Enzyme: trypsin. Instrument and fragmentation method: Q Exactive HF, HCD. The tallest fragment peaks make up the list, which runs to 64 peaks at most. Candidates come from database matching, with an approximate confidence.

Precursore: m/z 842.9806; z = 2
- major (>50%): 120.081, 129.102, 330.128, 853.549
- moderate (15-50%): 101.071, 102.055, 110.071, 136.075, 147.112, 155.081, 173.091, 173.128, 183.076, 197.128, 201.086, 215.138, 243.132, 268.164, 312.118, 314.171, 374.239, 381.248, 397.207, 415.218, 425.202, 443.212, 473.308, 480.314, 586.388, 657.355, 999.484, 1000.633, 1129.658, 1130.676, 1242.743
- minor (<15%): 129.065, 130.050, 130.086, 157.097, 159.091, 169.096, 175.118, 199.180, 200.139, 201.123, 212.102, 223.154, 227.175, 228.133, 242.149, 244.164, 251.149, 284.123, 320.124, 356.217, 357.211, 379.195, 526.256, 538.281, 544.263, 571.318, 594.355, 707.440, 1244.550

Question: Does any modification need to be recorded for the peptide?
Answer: Modifications to report: none.

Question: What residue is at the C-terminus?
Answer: K = lysine.

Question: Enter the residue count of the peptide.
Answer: The peptide is 15 residues long.

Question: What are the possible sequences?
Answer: EAEIIEFPAVLVNLK
ID confidence: 99%

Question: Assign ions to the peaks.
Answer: 147.112 is y1 +K; 374.239 is y3 +NL; 473.308 is y4 +V; 586.388 is y5 +L; 853.549 is y8 +PAV; 1129.658 is y10 +EF; 1242.743 is y11 +I; 201.086 is b2 +EA; 330.128 is b3 +E; 443.212 is b4 +I; 129.102 is y1-H2O; 130.086 is y1-NH3; 357.211 is y3-NH3; 183.076 is b2-H2O; 312.118 is b3-H2O; 425.202 is b4-H2O; 538.281 is b5-H2O; 102.055 is a1; 173.091 is a2; 415.218 is a4; 169.096 is PA internal; 199.180 is II-CO internal; 200.139 is NL-CO internal; 215.138 is EI-CO internal; 227.175 is II internal; 228.133 is NL internal; 243.132 is EI internal; 268.164 is PAV internal; 314.171 is AEI internal; 356.217 is EII internal; 381.248 is PAVL internal; 480.314 is PAVLV internal; 594.355 is PAVLVN internal; 120.081 is immonium F

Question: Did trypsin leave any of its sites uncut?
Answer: There are none.

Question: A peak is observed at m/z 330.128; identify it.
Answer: m/z 330.128 is identified as b3, representing the first 3 residues (EAE), charge 1+.